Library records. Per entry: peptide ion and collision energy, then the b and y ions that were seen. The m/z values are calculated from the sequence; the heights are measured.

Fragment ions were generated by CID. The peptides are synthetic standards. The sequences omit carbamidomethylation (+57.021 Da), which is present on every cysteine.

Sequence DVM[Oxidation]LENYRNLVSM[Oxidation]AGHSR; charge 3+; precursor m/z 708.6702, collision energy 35
200.109	1	y3^2+
215.103	17	b2
262.151	54	y2
264.138	20	y5^2+
337.656	34	y6^2+
362.138	156	b3
381.172	92	y7^2+
399.210	46	y3
430.706	55	y8^2+
456.231	168	y4
475.222	67	b4
487.248	16	y9^2+
519.240	64	b8^2+
527.268	182	y5
544.269	74	y10^2+
576.261	144	b9^2+
604.265	117	b5
622.320	178	y11^2+
674.304	205	y6
682.337	485	b11^2+
718.308	23	b6
725.853	54	b12^2+
760.873	276	y13^2+
761.336	992	y7
799.371	83	b13^2+
825.394	730	y14^2+
834.890	83	b14^2+
860.404	376	y8
881.936	999	y15^2+
931.930	108	b16^2+
973.488	53	y9
975.446	137	b17^2+
1004.988	32	y17^2+
1037.472	45	b8
1087.531	19	y10
1151.515	86	b9
1243.632	8	y11
1264.599	82	b10
1363.667	62	b11
1450.699	12	b12
1597.735	4	b13

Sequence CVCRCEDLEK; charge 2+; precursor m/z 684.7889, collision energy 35
260.106	25	b2
276.155	84	y2
317.158	5	y5^2+
389.239	454	y3
397.173	3	y6^2+
420.137	22	b3
433.159	10	b6^2+
475.224	4	y7^2+
490.673	166	b7^2+
504.266	159	y4
547.215	59	b8^2+
555.239	54	y8^2+
576.238	55	b4
604.774	28	y9^2+
611.736	103	b9^2+
633.309	30	y5
736.269	25	b5
793.340	37	y6
865.311	239	b6
949.441	25	y7
980.338	999	b7
1093.422	354	b8
1109.471	74	y8
1208.540	2	y9
1222.465	575	b9

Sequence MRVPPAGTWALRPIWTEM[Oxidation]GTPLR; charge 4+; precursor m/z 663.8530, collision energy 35
193.132	10	y3^2+
194.112	1	b3^2+
242.639	6	b4^2+
272.166	24	y5^2+
288.149	54	b2
288.203	54	y2
291.165	9	b5^2+
345.684	35	y6^2+
355.194	14	b7^2+
385.256	185	y3
387.217	34	b3
405.718	52	b8^2+
410.205	49	y7^2+
446.248	24	b12^3+
460.729	56	y8^2+
478.599	41	b13^3+
484.270	42	b4
486.303	72	y4
491.594	32	y12^3+
498.758	108	b9^2+
516.294	59	b14^3+
529.289	96	y13^3+
534.276	210	b10^2+
543.325	250	y5
553.769	70	y9^2+
578.320	106	b15^3+
581.323	77	b5
590.818	120	b11^2+
610.311	79	y10^2+
614.994	164	y15^3+
648.677	344	y16^3+
652.360	252	b6
655.017	999	b17^3+
667.684	10	y17^3+
668.869	95	b12^2+
690.360	179	y6
691.363	118	y18^3+
704.029	71	b18^3+
709.381	78	b7
717.395	41	b13^2+
723.036	100	b19^3+
723.714	62	y19^3+
736.888	93	y12^2+
756.065	83	y20^3+
773.937	272	b14^2+
789.070	38	b21^3+
789.088	38	y21^3+
793.430	159	y13^2+
810.429	81	b8
819.403	100	y7
826.764	34	b22^3+
828.948	195	y14^2+
866.977	249	b15^2+
917.501	140	b16^2+
920.451	27	y8
921.988	59	y15^2+
972.512	30	y16^2+
982.022	53	b17^2+
996.508	8	b9
1001.022	4	y17^2+
1036.541	1	y18^2+
1055.540	9	b18^2+
1067.546	35	b10
1084.051	20	b19^2+
1106.530	7	y9
1133.594	1	y20^2+
1134.574	6	b20^2+
1180.630	19	b11
1261.178	2	y22^2+
1316.667	1	y11
1336.731	3	b12

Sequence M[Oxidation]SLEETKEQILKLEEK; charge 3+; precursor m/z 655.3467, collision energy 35
203.103	16	y3^2+
235.075	92	b2
276.155	177	y2
348.159	141	b3
380.234	42	y6^2+
405.198	35	y3
418.197	22	b7^2+
436.776	44	y7^2+
477.201	133	b4
482.718	96	b8^2+
500.806	153	y8^2+
518.282	124	y4
546.747	70	b9^2+
565.327	81	y9^2+
603.290	108	b10^2+
606.244	84	b5
629.374	133	y10^2+
646.377	999	y5
659.832	21	b11^2+
679.898	90	y11^2+
707.292	63	b6
744.419	147	y12^2+
759.461	158	y6
780.421	36	b13^2+
808.941	571	y13^2+
844.942	464	b14^2+
865.483	759	y14^2+
872.545	66	y7
909.464	635	b15^2+
964.429	86	b8
1000.604	35	y8
1092.488	30	b9
1129.646	36	y9
1205.572	19	b10
1318.656	61	b11

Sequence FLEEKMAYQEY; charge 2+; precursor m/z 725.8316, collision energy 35
261.160	160	b2
311.124	141	y2
324.174	1	b5^2+
390.202	93	b3
425.212	4	b7^2+
439.182	221	y3
466.713	6	y7^2+
506.744	12	b8^2+
519.245	158	b4
531.234	5	y8^2+
570.773	140	b9^2+
595.755	70	y9^2+
602.246	535	y4
635.295	999	b10^2+
647.340	186	b5
652.297	31	y10^2+
673.283	105	y5
778.380	217	b6
804.323	135	y6
849.417	985	b7
932.418	163	y7
1012.481	807	b8
1061.461	196	y8
1140.539	692	b9
1190.503	460	y9
1269.582	166	b10
1303.588	8	y10

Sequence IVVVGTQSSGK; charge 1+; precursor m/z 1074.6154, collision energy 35
312.228	24	b3
378.198	124	y4
411.297	62	b4
468.318	81	b5
506.257	148	y5
569.366	48	b6
607.305	214	y6
664.326	953	y7
697.424	132	b7
763.394	999	y8
784.456	94	b8
862.463	830	y9
871.488	52	b9
928.510	101	b10
961.531	64	y10

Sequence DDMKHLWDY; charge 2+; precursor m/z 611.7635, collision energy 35
182.081	27	y1
231.061	81	b2
297.108	139	y2
314.131	16	b5^2+
362.102	19	b3
367.169	6	y5^2+
370.673	12	b6^2+
431.216	34	y6^2+
463.713	174	b7^2+
483.187	106	y3
490.197	12	b4
496.737	369	y7^2+
521.227	999	b8^2+
554.250	185	y8^2+
596.271	32	y4
627.255	14	b5
733.330	75	y5
740.340	319	b6
861.425	76	y6
926.419	229	b7
992.466	19	y7
1041.446	35	b8
1107.493	1	y8